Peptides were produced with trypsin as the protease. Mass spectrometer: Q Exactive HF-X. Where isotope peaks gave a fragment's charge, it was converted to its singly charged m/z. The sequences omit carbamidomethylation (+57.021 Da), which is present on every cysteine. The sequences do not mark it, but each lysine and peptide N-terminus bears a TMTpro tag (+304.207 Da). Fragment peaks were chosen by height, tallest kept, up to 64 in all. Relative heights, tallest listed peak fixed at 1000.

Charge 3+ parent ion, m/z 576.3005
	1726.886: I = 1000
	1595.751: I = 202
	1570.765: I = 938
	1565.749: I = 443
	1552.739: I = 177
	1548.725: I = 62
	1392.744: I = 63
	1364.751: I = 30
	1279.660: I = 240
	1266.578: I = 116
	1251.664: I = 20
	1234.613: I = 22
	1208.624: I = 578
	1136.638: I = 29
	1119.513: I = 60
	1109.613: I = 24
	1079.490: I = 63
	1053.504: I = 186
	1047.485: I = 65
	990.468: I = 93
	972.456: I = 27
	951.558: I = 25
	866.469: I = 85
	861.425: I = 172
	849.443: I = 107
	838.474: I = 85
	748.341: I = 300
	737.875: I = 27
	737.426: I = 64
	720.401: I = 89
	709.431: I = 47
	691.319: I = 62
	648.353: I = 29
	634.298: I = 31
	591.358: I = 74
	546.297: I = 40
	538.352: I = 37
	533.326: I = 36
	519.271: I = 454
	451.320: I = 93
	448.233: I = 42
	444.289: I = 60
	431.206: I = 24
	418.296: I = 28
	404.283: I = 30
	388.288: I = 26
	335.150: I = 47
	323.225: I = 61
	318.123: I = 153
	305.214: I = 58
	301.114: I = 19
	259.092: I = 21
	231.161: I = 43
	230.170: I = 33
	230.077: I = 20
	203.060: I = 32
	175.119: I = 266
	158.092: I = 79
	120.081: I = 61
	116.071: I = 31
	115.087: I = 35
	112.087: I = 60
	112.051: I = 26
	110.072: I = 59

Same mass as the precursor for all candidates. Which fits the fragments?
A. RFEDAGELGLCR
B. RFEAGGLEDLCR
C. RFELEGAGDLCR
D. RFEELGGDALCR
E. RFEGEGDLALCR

D fits best. b and y ions matched: 10 for A, 10 for B, 12 for C, 17 for D and 12 for E.

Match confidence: confident, 99%
Marked peaks:
* 1726.886 = prec
* 1208.624 = b8
* 519.271 = y4
* 748.341 = y7
* 175.119 = y1
* 1279.660 = b9
* 861.425 = y8
* 318.123 = y2-NH3
* 1266.578 = y11
* 849.443 = b4-NH3
* 990.468 = y9
* 720.401 = b3-NH3
* 838.474 = a4
* 866.469 = b4
* 158.092 = y1-NH3
* 591.358 = b2-NH3
* 737.426 = b3
* 1392.744 = b10
* 691.319 = y6
* 120.081 = F immonium
* 112.087 = R-NH3 immonium
* 1119.513 = y10
* 305.214 = whole tag
* 709.431 = a3
* 335.150 = y2
* 231.161 = b1++
* 448.233 = y3
* 634.298 = y5
* 1364.751 = a10
* 972.456 = y9-H2O
* 431.206 = y3-NH3
* 259.092 = int. EE
* 1251.664 = a9
* 230.077 = int. GGD
* 301.114 = int. GGDA